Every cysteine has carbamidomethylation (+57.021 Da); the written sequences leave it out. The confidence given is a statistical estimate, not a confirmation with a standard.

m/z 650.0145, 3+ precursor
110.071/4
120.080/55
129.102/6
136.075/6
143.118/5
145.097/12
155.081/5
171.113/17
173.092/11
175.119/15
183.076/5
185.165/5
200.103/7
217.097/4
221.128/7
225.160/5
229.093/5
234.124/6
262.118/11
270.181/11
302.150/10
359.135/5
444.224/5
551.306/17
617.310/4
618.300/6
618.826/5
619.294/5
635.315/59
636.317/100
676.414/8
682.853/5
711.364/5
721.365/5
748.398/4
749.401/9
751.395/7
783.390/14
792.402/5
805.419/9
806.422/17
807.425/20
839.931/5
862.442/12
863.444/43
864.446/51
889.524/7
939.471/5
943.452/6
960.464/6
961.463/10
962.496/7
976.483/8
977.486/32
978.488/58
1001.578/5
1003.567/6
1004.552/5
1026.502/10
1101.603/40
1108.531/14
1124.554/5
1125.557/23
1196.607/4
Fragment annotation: [(175.119, "y1 +R"), (721.365, "y6"), (792.402, "y7 +A"), (939.471, "y8 +F"), (1026.502, "y9 +S"), (1196.607, "y11 +GL"), (682.853, "y13^2+ +PA"), (711.364, "y14^2+ +G"), (783.390, "y16^2+ +GS"), (839.931, "y17^2+ +I"), (171.113, "b2 +VA"), (270.181, "b3 +V"), (751.395, "y16-64^2+"), (143.118, "a2"), (120.080, "imm. F")]
Best candidate: VAVIGSGPAGLSFAGDM[+15.9949]VKR (high)
Formula: C85H142N24O26S; Calculated mass: 1947.0248 Da; Precursor mass error: -1.6 ppm; Measured neutral mass: 1947.022 Da; Residues whose order the peaks leave open: V1-A2, G5-S6, P8-A9, G10-L11, G15-K19
Looks chimeric with: AQPDNVQIFIR (2+, m/z 650.85): b2 200.103, y5 676.414, y7 889.524, y8 1004.552, y9 1101.603

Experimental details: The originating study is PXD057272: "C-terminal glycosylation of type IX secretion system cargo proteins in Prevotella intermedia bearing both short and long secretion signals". Sample organism: Prevotella intermedia ATCC 25611 = DSM 20706. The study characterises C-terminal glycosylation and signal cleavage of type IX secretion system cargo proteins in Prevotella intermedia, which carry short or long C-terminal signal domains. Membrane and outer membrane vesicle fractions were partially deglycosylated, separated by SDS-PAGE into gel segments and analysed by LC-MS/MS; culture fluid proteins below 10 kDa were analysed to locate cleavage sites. Sample conditions: strain: ATCC 25611; medium: brain-heart infusion and tryptic soy broth with hemin, vitamin K and cysteine; time: 24 h growth. The proteins had been digested by trypsin. Which instrument? Orbitrap Fusion Lumos.